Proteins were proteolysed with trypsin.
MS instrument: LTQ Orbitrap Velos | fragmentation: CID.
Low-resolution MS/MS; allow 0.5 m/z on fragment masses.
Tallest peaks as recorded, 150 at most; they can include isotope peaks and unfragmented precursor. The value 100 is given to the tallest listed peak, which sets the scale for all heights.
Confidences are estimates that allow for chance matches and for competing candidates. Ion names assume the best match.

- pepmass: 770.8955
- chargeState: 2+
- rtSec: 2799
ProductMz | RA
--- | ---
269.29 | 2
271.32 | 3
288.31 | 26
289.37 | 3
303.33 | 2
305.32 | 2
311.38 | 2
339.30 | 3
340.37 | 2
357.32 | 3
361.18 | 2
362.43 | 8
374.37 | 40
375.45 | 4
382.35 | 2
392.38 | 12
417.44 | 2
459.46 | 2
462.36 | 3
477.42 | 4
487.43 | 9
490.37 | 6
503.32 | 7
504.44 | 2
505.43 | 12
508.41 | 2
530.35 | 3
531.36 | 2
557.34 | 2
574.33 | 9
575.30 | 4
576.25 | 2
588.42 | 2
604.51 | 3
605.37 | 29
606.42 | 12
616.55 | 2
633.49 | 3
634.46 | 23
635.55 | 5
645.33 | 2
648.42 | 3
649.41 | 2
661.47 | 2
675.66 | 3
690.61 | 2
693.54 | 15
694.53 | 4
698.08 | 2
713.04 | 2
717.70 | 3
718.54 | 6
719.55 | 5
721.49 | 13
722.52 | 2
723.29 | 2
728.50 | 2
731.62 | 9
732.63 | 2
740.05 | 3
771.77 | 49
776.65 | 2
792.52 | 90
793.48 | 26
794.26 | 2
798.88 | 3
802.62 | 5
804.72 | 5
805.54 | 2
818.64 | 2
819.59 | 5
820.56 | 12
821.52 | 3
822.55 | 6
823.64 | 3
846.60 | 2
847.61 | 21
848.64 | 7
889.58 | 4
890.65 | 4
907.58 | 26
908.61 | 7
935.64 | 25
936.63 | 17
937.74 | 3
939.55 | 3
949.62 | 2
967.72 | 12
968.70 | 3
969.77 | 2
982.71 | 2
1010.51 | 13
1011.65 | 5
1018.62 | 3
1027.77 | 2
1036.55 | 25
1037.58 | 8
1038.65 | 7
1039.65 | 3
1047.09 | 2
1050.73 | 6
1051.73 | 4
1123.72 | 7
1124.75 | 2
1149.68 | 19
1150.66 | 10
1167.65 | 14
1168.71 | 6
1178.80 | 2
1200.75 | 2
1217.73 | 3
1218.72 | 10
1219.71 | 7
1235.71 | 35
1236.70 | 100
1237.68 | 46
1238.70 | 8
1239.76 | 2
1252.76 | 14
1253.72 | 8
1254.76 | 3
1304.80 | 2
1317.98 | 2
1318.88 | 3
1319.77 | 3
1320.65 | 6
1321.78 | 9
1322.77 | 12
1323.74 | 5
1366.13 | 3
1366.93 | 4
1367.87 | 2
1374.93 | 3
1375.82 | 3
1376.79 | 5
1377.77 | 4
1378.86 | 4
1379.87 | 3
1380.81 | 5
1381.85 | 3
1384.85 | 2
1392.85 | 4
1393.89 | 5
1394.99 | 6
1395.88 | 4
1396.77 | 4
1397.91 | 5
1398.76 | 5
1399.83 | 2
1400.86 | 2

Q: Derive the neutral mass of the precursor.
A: (m/z − 1.00728) × 2 = 1539.776 Da.

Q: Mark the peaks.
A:
303.33  y2 +QR
374.37  y3 +A
503.32  y4 +E
574.33  y5 +A
721.49  y6 +F
792.52  y7 +A
907.58  y8 +D
1036.55  y9 +E
1149.68  y10 +L
392.38  b1 +(itraq8)-S
505.43  b2 +L
634.46  b3 +E
820.56  b5 +DA
967.72  b6 +F
1167.65  b8 +AE
1366.93  b10 +AQ
357.32  y3-NH3
889.58  y8-H2O
1018.62  y9-H2O
487.43  b2-H2O
616.55  b3-H2O
731.62  b4-H2O
802.62  b5-H2O
477.42  a2
375.45  y3 isotope
504.44  y4 isotope
575.30  y5 isotope
635.55  b3 isotope
722.52  y6 isotope
732.63  b4-H2O isotope
793.48  y7 isotope
821.52  b5 isotope
908.61  y8 isotope
968.70  b6 isotope
1037.58  y9 isotope
1150.66  y10 isotope
1168.71  b8 isotope
1367.87  b10 isotope

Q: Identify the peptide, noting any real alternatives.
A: (itraq8)-SLEDAFAEAQR
Certainty: near certain

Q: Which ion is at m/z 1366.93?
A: The ion at m/z 1366.93 is b10, corresponding to the first 10 residues (SLEDAFAEAQ), charge 1+.

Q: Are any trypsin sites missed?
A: Zero missed sites.